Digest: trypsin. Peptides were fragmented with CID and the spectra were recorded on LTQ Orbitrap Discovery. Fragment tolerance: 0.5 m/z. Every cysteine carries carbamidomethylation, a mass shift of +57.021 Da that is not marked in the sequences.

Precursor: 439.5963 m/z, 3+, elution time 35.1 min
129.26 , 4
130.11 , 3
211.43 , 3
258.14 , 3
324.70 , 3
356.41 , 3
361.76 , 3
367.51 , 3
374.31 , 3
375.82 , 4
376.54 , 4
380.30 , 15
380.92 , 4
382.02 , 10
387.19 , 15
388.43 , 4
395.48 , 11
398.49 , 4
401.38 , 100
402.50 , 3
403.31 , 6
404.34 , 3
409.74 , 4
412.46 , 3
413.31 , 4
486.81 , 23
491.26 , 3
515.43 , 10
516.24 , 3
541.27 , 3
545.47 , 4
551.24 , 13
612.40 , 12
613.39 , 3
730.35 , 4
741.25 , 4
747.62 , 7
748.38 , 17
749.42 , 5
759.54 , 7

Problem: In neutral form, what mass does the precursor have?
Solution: 1315.767 Da, where the mass equals 3 times (m/z − 1.00728).

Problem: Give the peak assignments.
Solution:
* 387.19 = y3 +IVR
* 515.43 = y4 +K
* 759.54 = y6 +PF
* 380.30 = y6^2
* 486.81 = y8^2 +NV
* 551.24 = y9^2 +K
* 401.38 = y10^3 +T
* 382.02 = b10^3
* 395.48 = y10-18^3
* 516.24 = y4 13C

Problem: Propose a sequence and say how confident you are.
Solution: DTKNVPFKIVR (prob. 99%)

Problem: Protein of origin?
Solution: Stress-70 protein, mitochondrial (Hspa9, P38647), residues 136 to 146.

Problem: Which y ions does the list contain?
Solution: y3, y4, y6, y8, y9 and y10.

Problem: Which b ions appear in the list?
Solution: b10.

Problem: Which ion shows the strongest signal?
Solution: Ion: y10^3. m/z: 401.38. Corresponds to the last 10 residues (TKNVPFKIVR), charge 3+.